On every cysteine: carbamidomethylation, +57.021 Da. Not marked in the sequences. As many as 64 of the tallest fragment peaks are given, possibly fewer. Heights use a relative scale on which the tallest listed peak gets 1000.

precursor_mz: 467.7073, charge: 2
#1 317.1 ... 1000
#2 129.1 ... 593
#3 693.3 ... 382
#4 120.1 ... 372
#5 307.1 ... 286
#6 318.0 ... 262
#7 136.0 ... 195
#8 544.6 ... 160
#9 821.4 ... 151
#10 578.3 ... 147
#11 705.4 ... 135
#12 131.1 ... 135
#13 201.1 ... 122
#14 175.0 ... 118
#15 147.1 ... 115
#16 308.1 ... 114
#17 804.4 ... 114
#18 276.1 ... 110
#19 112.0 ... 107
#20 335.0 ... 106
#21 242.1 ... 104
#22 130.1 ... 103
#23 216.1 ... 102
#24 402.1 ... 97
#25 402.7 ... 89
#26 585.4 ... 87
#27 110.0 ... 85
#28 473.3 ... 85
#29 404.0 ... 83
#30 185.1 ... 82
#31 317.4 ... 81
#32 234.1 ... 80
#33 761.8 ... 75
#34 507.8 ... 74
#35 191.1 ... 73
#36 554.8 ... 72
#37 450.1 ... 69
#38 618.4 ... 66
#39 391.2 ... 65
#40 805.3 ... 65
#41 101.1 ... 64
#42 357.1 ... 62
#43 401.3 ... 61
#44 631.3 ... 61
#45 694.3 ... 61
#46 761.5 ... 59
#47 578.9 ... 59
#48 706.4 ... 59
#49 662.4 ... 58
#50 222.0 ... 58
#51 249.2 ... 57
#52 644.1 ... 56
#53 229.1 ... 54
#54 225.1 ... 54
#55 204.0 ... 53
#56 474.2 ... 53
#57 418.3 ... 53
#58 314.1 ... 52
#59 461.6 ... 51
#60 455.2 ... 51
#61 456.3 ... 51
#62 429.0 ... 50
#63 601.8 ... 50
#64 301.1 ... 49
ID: LQDCNER (probable)
Modified residues: only the fixed ones
Formula: C35H59N13O15S
Calculated mass: 933.3974 Da
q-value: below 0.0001
Species: Nitrosopumilus maritimus
Precursor neutral mass: 933.400 Da
Order not fixed by the main ion series: none
Peak annotations:
* 175.0 = y_1 +R
* 418.3 = y_3 +NE
* 578.3 = y_4 +C
* 693.3 = y_5 +D
* 821.4 = y_6 +Q
* 242.1 = b_2 +LQ
* 357.1 = b_3 +D
* 631.3 = b_5 +CN
* 401.3 = y_3-NH3
* 804.4 = y_6-NH3
* 225.1 = b_2-NH3
* 694.3 = y_5 isotope
* 805.3 = y_6-NH3 isotope

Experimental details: The sample derives from Nitrosopumilus maritimus SCM1. Experimental condition: strain: SCM1; material: whole cells; medium: trace metal clean medium with 1 mM ammonia. The proteins underwent trypsin digestion. What were the spectra measured on? Orbitrap Fusion. Fragment masses are of low resolution, good to about 0.5 m/z.